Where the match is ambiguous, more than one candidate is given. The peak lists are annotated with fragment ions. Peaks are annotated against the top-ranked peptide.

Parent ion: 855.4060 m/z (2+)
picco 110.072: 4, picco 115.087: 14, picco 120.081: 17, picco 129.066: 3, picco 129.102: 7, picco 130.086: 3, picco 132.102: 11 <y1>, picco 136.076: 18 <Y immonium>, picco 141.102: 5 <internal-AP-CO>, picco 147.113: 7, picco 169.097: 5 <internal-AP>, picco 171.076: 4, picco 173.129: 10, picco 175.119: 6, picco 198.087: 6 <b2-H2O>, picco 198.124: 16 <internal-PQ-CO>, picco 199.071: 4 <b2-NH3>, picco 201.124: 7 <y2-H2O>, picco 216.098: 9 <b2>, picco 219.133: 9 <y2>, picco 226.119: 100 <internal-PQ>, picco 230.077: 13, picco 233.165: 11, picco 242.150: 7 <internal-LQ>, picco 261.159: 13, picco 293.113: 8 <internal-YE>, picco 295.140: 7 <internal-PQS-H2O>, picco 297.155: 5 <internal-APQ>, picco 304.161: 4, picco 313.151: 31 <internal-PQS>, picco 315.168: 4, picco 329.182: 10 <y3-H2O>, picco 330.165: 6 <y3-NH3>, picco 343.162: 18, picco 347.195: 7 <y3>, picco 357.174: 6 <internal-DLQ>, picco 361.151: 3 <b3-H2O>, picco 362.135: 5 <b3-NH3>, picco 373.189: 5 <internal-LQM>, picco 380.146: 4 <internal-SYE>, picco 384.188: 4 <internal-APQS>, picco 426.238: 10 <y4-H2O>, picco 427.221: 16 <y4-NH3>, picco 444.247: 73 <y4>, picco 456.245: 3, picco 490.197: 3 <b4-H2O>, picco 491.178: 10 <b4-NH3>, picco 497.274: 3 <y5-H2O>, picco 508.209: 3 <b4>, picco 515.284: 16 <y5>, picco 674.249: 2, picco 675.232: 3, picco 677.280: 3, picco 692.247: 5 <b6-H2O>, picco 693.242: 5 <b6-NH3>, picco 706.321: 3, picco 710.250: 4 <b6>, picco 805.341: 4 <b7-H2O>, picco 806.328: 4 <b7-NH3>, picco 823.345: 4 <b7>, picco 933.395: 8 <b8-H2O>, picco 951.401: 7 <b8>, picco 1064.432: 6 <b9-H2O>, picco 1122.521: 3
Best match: QSYESDLQMLAPQSI (confidence 99%)
PTMs: none
Molecular formula: C73H116N18O27S
Calculated monoisotopic mass: 1708.7978 Da
Matched intensity: 75%
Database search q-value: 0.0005
Neutral mass: 1708.797 Da
Cleavage: one end was not made by the enzyme
Stretches of unproven order: Q1-S2, Y3-E4, S5-D6, M9-L10

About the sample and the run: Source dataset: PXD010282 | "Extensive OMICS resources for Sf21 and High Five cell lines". Species listed for the study: Spodoptera frugiperda and Trichoplusia ni. Experimental condition: strain: Sf21; material: cells; extract: tryptic peptides, high pH reversed-phase prefractionated; method: MaxQuant Andromeda peak list, HCD FTMS. The digestion used trypsin. Fragment peaks have been charge-reduced to 1+ wherever their charge could be determined.